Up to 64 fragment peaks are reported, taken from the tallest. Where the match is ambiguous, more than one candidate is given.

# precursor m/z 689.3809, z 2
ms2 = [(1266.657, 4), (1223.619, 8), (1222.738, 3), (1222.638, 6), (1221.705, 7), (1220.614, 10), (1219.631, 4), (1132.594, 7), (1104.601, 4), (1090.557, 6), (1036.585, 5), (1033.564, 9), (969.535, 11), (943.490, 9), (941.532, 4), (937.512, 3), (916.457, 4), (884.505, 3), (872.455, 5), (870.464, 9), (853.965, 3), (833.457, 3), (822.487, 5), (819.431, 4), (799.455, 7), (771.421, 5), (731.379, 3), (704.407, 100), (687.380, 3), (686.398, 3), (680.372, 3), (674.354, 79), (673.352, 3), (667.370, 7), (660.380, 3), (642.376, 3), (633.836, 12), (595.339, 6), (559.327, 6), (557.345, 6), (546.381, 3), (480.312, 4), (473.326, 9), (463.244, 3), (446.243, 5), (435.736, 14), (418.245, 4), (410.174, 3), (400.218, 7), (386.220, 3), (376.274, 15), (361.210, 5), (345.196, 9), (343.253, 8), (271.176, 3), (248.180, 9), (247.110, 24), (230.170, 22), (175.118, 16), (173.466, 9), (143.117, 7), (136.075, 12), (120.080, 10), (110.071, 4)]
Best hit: [+229.1629]-DTIDPTAFLR
Confidence in the match: confident, 99%
Calculated mass: 1376.7503 Da; Error: -2.2 ppm; Cleavages seen: 8 of 9; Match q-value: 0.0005; From protein: ABC transporter domain-containing protein (CTHT_0043490, G0S8U8); Neutral mass: 1376.747 Da; Order taken from the database: P5-T6
Marked peaks: 704.407 is y6, 674.354 is b4, 230.170 is whole tag, 175.118 is y1, 120.080 is F immonium, 345.196 is b1, 1033.564 is y9, 943.490 is b7, 1090.557 is b8, 559.327 is b3, 872.455 is b6, 446.243 is b2, 418.245 is a2, 819.431 is y7, 680.372 is prec-H2O(2+), 687.380 is y6-NH3, 686.398 is y6-H2O, 271.176 is y2-NH3

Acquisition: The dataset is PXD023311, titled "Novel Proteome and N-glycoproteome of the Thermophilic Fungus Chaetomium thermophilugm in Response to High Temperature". In terms of species, the sample is from Thermochaetoides thermophila. The sample: strain: CGMCC 3.17990; material: mycelium; medium: CCM medium; time: 3 days growth; temperature: 30, 50 and 55 °C mixed in one TMT set; fraction: 5. Digested with trypsin. The mass spectrometer used was Q Exactive Plus, with HCD as the fragmentation method.